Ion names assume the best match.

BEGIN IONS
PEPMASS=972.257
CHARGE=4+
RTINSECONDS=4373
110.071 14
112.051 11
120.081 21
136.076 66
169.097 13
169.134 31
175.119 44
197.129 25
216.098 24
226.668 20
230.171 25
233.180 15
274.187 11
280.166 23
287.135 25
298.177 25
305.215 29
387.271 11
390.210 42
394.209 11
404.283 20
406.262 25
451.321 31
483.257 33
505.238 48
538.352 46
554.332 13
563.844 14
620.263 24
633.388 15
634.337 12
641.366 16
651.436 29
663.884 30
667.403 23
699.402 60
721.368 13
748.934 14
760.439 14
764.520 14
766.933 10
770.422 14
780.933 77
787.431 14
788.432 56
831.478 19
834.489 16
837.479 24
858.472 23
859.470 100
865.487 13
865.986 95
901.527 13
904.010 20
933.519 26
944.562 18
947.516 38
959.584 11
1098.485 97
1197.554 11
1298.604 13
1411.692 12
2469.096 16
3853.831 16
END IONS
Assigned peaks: y1 +R = 175.119 | y3 +SQ = 390.210 | y4 +D = 505.238 | y5 +N(+0.98) = 620.263 | y9 = 1098.485 | y10 +V = 1197.554 | y11 +T = 1298.604 | y12 +I = 1411.692 | b4++ = 563.844 | b6++ +AE = 663.884 | b7++ +A = 699.402 | b8++ +Y = 780.933 | b9++ +L = 837.479 | b10++ +G = 865.986 | b11++ +Y = 947.516 | int PA = 169.097 | int PV-CO = 169.134 | int PV = 197.129 | int TN = 216.098 | int PVT-H2O = 280.166 | int TNA = 287.135 | int PVT = 298.177 | int PVTNA = 483.257 | imm F = 120.081 | imm Y = 136.076 | tag ion = 305.215
Assignment: (+304.21)-M(+15.99)K(+304.21)EIAEAYLGYPVTNAVITVPAYFN(+0.98)DSQR
Match confidence: 0.99
Monoisotopic mass: 3885.0156 Da
Explained intensity: 55%
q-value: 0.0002
Protein: Heat shock 70 kDa protein 1A (HSPA1A, P0DMV8)
Location: 127-155
Species: Homo sapiens
Neutral mass: 3884.999 Da
Order not fixed by the main ion series: M1-I4, A5-E6, P12-V17, P21-F24, S27-Q28

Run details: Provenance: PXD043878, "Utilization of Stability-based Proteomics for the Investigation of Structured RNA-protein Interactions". Source organism: Homo sapiens. Sample details: strain: LNCaP; material: nuclear lysate. Proteins were cut into peptides with trypsin. Recorded with HCD fragmentation (instrument: Orbitrap Exploris 480).